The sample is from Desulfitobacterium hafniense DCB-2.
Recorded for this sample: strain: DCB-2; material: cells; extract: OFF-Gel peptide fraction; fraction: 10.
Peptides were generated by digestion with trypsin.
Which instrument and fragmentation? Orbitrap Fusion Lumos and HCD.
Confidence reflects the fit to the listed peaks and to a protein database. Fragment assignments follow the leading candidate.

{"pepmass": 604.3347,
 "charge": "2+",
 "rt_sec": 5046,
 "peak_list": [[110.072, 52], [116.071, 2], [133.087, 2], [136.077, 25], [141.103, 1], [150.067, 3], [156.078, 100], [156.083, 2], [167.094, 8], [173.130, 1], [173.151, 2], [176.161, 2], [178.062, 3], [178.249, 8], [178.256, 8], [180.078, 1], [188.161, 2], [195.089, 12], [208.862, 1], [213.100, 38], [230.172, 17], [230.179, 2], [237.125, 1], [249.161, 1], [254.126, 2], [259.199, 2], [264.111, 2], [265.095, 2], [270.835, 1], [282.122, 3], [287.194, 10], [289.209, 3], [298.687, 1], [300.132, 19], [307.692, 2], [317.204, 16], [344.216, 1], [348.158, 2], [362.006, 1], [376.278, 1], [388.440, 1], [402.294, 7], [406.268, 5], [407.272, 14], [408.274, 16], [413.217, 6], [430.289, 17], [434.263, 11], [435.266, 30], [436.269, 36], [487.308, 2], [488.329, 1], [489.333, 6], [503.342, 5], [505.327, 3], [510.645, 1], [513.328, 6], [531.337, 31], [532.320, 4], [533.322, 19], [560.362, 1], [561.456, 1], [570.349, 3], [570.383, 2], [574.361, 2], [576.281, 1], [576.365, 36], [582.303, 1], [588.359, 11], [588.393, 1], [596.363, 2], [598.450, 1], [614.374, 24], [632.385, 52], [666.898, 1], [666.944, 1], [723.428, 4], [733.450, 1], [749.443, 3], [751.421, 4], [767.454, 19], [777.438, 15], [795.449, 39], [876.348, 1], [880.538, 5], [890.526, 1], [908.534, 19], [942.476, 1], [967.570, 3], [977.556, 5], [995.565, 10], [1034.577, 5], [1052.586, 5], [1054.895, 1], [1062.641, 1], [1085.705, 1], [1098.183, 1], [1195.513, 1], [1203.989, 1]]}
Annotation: y1 (156.078), y2 (213.100), y3 (300.132), y4 (413.217), y5 (576.281), b1 (317.204), b2 (430.289), b3 (531.337), b4 (632.385), b5 (795.449), b6 (908.534), b7 (995.565), b8 (1052.586), y2-H2O (195.089), y3-H2O (282.122), b3-H2O (513.328), b4-H2O (614.374), b5-H2O (777.438), b6-H2O (890.526), b7-H2O (977.556), b8-H2O (1034.577), a1 (289.209), a2 (402.294), a3 (503.342), a5 (767.454), a6 (880.538), a7 (967.570), imm H (110.072), imm Y (136.077), whole tag (230.172)
Top candidate: (tmt)-SLTTYLSGH (99%)
Elemental formula: C51[13C]4H87N12[15N]O17 | Calculated monoisotopic mass: 1206.6447 Da | Mass error: +8.4 ppm | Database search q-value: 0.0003 | Protein: Flagellar motor switch protein FliM (Dhaf_4143, B8FTQ9) | Residues the ladder does not order: none